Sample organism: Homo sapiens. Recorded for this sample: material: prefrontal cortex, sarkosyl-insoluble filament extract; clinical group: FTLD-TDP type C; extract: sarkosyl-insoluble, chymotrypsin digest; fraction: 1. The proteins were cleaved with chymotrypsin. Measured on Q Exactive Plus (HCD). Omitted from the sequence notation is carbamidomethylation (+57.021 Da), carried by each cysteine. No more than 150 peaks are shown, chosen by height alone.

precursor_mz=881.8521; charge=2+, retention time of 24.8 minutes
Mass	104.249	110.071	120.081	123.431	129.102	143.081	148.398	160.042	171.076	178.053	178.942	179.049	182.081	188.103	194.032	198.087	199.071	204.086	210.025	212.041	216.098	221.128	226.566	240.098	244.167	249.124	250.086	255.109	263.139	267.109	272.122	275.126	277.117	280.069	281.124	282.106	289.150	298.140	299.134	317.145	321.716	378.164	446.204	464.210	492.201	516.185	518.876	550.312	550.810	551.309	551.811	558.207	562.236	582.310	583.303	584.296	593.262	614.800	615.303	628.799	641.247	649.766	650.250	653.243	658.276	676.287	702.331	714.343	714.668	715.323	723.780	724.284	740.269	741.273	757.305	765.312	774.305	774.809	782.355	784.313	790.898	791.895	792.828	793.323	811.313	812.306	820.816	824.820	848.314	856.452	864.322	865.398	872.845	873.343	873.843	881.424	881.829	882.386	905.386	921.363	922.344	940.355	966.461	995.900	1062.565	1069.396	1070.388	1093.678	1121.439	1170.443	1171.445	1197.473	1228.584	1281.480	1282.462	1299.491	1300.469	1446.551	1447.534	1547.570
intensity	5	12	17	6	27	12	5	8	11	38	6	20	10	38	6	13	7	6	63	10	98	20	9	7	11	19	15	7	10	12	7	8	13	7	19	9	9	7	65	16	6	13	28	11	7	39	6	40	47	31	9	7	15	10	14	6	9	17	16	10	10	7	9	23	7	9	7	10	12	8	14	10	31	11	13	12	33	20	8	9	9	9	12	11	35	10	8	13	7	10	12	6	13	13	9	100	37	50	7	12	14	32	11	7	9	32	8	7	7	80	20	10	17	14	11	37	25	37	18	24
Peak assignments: 110.071 = Imm-H; 120.081 = Imm-F; 179.049 = y1; 188.103 = a2; 198.087 = b2-H2O; 199.071 = b2-NH3; 216.098 = b2; 221.128 = TF-CO internal; 249.124 = TF internal; 250.086 = y2; 267.109 = HE internal; 275.126 = HH internal; 277.117 = FE internal; 289.150 = a3; 299.134 = b3-H2O; 317.145 = b3; 378.164 = TFE internal; 446.204 = b4-H2O; 464.210 = b4; 516.185 = y4; 593.262 = b5; 641.247 = y11-H2O²⁺; 650.250 = y11²⁺; 653.243 = y5; 676.287 = b6-H2O; 723.780 = y12²⁺; 724.284 = y12²⁺ isotope; 740.269 = y6; 741.273 = y6 isotope; 757.305 = b13²⁺; 765.312 = y13-H2O²⁺; 774.305 = y13²⁺; 774.809 = y13²⁺ isotope; 784.313 = b14-NH3²⁺; 792.828 = b14²⁺; 793.323 = b14²⁺ isotope; 811.313 = y7; 824.820 = y14²⁺; 872.845 = precursor-H2O²⁺; 873.343 = precursor-H2O²⁺ isotope; 873.843 = precursor-H2O²⁺ 2nd isotope; 922.344 = y8-H2O; 940.355 = y8; 1069.396 = y9; 1170.443 = y10; 1171.445 = y10 isotope; 1281.480 = y11-H2O; 1299.491 = y11; 1446.551 = y12
Ranked matches: {"NTTFETEEASHHEAC": 0.99}
Explained intensity: 50%; Bonds covered: 13 of 14; From protein: Septin-8 (SEPTIN8, Q92599); Residues: 66-80; Taxon: Homo sapiens; Observed mass: 1761.690 Da; Order taken from the database: H12-E13